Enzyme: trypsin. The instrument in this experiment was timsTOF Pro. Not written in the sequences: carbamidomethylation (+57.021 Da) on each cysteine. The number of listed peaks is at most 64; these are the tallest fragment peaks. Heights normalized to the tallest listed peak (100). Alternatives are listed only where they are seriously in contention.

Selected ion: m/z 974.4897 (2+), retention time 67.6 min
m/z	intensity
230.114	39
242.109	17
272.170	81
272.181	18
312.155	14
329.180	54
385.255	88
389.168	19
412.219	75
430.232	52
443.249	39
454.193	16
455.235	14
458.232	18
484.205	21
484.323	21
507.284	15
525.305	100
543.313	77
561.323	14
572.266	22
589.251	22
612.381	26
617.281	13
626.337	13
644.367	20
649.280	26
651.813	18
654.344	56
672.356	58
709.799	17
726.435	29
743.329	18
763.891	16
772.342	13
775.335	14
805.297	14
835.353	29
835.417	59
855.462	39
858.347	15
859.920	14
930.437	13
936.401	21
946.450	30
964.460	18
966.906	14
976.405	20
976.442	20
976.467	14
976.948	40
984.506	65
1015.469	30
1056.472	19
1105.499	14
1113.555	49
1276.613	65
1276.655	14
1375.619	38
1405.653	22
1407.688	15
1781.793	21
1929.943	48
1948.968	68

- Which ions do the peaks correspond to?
  230.114 is b2+, 272.170 is y2+, 312.155 is b3-NH3+, 329.180 is b3+, 385.255 is y3+, 412.219 is b4-H2O+, 430.232 is b4+, 443.249 is int VTIE, 484.323 is y4+, 525.305 is b5-H2O+, 543.313 is b5+, 612.381 is y6+, 654.344 is b6-H2O+, 672.356 is b6+, 835.417 is b7+, 855.462 is y8+, 859.920 is y15++, 946.450 is b8-H2O+, 964.460 is b8+, 984.506 is y9+, 1113.555 is y10+, 1276.613 is y11+, 1405.653 is y12+

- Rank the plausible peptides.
  TQVTIEYEEENGAVIPR - 99%

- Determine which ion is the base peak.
  At m/z 525.305: b5-H2O+, corresponding to the first 5 residues (TQVTI), charge 1+ after loss of water.

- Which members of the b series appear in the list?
  b2, b3, b4, b5, b6, b7 and b8.